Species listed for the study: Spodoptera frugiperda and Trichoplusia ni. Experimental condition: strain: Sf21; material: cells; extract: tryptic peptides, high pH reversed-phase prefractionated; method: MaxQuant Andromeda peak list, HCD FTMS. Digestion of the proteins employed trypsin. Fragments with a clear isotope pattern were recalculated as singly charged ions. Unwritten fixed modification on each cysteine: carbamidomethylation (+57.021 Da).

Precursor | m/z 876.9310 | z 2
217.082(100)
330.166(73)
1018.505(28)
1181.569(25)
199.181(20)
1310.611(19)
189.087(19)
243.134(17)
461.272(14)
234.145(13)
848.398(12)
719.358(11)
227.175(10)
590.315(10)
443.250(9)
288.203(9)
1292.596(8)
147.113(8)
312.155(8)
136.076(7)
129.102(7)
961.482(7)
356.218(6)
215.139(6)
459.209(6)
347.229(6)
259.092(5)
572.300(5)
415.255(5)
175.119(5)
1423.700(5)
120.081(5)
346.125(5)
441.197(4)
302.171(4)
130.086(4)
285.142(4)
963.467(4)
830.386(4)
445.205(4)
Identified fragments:
  129.10 y1-H2O
  130.09 y1-NH3
  136.08 imm(Y)
  147.11 y1
  189.09 a2
  199.18 int(LI-CO)
  215.14 int(EL-CO)
  217.08 b2
  227.18 int(LI)
  234.15 y2
  243.13 int(EL)
  259.09 int(EE)
  302.17 a3
  312.16 b3-H2O
  330.17 b3
  347.23 y3
  356.22 int(ELI)
  415.26 a4
  443.25 b4
  461.27 y4
  590.32 y5
  719.36 y6
  830.39 y7-H2O
  848.40 y7
  961.48 y8
  1018.51 y9
  1181.57 y10
  1292.60 b11
  1310.61 y11
  1423.70 y12
Likeliest peptide: SELIEYGLEEENLSK, probability 0.99
Modified residues: none | Elemental formula: C76H121N17O30 | Monoisotopic mass: 1751.8465 Da | Mass error: +0.5 ppm | Intensity explained: 90% | Backbone bonds with an ion: 13 of 14 | Species: Spodoptera frugiperda